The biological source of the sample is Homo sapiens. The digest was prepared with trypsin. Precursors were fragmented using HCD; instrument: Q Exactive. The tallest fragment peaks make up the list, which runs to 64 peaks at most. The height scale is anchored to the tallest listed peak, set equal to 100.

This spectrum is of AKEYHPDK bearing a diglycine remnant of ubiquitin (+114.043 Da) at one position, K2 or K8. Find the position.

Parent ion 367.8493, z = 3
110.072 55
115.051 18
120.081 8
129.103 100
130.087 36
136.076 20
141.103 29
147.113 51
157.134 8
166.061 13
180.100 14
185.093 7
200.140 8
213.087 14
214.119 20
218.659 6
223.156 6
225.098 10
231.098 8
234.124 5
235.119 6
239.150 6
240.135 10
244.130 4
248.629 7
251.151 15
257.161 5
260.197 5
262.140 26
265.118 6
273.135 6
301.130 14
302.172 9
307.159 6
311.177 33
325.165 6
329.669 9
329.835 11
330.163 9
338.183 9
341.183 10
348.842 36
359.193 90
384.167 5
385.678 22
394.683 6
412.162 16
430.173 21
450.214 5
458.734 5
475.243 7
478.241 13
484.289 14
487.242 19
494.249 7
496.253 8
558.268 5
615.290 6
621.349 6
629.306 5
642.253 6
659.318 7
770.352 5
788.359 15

Localization to K2 is in line with y1 at 147.113, y2 at 262.140 and y3 at 359.193; localization to K8 is not. The modification is located at K2, i.e. AK[+114.0429]EYHPDK.

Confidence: confident
Peak labels: 147.113 is y1; 262.140 is y2; 359.193 is y3; 180.100 is y3(2+); 496.253 is y4; 248.629 is y4(2+); 659.318 is y5; 330.163 is y5(2+); 788.359 is y6; 394.683 is y6(2+); 129.103 is y1-H2O; 130.087 is y1-NH3; 244.130 is y2-H2O; 341.183 is y3-H2O; 478.241 is y4-H2O; 770.352 is y6-H2O; 385.678 is y6-H2O(2+); 185.093 is internal PD-CO; 213.087 is internal PD; 235.119 is internal HP; 273.135 is internal YH-CO; 301.130 is internal YH; 412.162 is internal EYH-H2O; 430.173 is internal EYH; 110.072 is imm. H; 136.076 is imm. Y